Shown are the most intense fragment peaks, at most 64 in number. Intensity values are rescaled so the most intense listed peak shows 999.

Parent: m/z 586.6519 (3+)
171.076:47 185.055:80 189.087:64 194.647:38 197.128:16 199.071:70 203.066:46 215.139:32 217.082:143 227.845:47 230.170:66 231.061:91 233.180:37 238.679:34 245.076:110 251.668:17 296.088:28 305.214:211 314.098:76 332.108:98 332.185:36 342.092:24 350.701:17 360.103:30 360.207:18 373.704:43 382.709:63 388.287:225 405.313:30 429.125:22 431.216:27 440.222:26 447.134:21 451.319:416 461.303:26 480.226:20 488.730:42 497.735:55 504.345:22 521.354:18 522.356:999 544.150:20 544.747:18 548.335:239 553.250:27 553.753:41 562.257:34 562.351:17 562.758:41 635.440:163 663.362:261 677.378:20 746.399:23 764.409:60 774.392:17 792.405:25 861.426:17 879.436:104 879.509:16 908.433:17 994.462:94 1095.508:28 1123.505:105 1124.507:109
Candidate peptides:
* K(tmtpro)DDTDDEIAK(tmtpro) [strong]
Chemical formula: C62[13C]14H126N14[15N]4O28
Mass error: -0.1 ppm
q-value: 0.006
Protein match: Calnexin (CANX, P27824)
Taxon: Homo sapiens
Precursor neutral mass: 1756.934 Da
Order not shown by the fragments: K1-D2
Explained peaks: int DT-CO = 189.087 | int DT-H2O = 199.071 | int DD-CO = 203.066 | int DT = 217.082 | int DD = 231.061 | int DE = 245.076 | whole tag = 305.214 | int DDT-H2O = 314.098 | int DDT = 332.108 | b3²⁺ = 332.185 | int DDE-H2O = 342.092 | int DDE = 360.103 | b4-H2O²⁺ = 373.704 | b4²⁺ = 382.709 | a1 = 405.313 | b5-H2O²⁺ = 431.216 | b5²⁺ = 440.222 | int DDTD = 447.134 | y1 = 451.319 | b6-H2O²⁺ = 488.730 | b6²⁺ = 497.735 | y2-H2O = 504.345 | y2 = 522.356 | b2 = 548.335 | b7-H2O²⁺ = 553.250 | b7²⁺ = 562.257 | b7²⁺ iso1 = 562.758 | y3 = 635.440 | b3 = 663.362 | b4-H2O = 746.399 | b4 = 764.409 | b5-H2O = 861.426 | b5 = 879.436 | y5 = 879.509 | b6 = 994.462 | a7 = 1095.508 | b7 = 1123.505 | b7 iso1 = 1124.507

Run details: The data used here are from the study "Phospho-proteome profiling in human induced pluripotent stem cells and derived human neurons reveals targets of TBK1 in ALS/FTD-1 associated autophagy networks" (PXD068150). The sample was sourced from Homo sapiens. Conditions of this sample: method: TMTpro 18-plex, Orbitrap HCD MS2. The sample was digested using trypsin. Fragmentation: HCD.